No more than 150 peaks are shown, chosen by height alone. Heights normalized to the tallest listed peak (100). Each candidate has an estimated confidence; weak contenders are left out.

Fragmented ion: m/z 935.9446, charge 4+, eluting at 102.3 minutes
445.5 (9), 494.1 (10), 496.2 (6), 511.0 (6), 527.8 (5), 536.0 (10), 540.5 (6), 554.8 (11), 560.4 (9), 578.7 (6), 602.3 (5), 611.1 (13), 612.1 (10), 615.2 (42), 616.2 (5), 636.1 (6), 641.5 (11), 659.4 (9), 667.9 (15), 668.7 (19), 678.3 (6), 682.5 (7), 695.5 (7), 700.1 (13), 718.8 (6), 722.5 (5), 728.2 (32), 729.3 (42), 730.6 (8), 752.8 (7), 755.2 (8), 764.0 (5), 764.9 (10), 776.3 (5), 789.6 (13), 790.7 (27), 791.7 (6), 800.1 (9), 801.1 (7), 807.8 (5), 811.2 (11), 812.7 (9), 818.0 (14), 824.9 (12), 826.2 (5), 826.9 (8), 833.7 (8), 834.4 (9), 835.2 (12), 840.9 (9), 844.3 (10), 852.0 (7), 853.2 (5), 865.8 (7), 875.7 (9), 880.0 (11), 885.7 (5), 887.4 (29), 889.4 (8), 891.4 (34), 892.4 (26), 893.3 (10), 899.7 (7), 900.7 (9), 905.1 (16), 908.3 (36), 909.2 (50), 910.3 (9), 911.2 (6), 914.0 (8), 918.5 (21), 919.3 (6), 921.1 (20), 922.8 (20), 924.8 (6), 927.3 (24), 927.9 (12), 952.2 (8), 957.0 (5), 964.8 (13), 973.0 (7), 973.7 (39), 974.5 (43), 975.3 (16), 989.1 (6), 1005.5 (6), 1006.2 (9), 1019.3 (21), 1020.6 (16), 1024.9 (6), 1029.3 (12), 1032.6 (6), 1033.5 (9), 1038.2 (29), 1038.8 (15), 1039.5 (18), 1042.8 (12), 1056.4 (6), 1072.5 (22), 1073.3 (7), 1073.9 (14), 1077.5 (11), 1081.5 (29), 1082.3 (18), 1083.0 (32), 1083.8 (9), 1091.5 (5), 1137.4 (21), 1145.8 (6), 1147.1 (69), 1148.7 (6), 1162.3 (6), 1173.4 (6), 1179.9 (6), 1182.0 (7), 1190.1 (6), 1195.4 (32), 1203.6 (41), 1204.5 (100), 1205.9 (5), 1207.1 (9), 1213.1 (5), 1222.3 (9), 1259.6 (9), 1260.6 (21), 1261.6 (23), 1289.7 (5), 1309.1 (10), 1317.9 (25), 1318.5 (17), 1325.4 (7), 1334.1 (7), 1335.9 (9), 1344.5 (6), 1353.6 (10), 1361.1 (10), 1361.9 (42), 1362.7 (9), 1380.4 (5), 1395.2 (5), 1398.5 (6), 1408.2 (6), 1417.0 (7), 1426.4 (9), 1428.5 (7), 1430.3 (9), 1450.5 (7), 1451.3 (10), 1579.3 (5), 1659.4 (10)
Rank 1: (tmt)-AQSVLYQSDLDESESC(cam)TAEDGATSRPLSSPPGR as its M+1 isotope - 50%; or (tmt)-AQSVLYQ(deam)SDLDESESC(cam)TAEDGATSRPLSSPPGR - 20%; or (tmt)-AQ(deam)SVLYQSDLDESESC(cam)TAEDGATSRPLSSPPGR - 10%
Measured neutral mass: 3739.749 Da (M+1 peak)
Marked peaks, assuming the first: 973.7 -> y19++, 1038.2 -> y20++, 1081.5 -> y21++, 1203.6 -> y23++, 1361.1 -> y26++, 1147.1 -> y32+++, 615.2 -> b4, 728.2 -> b5, 891.4 -> b6, 1019.3 -> b7, 1204.5 -> b9-NH3, 616.2 -> b4 isotope

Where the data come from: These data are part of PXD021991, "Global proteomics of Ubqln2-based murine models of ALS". The study's record names Homo sapiens and Mus musculus. Experimental condition: material: hippocampus; tmt channels: Ubqln2 knockout and wild type littermates mixed; method: TMT10-plex SPS-MS3, Orbitrap Fusion; fraction: 8. Proteins were proteolysed with trypsin. Fragmentation | CID. Fragment tolerance: 0.5 m/z.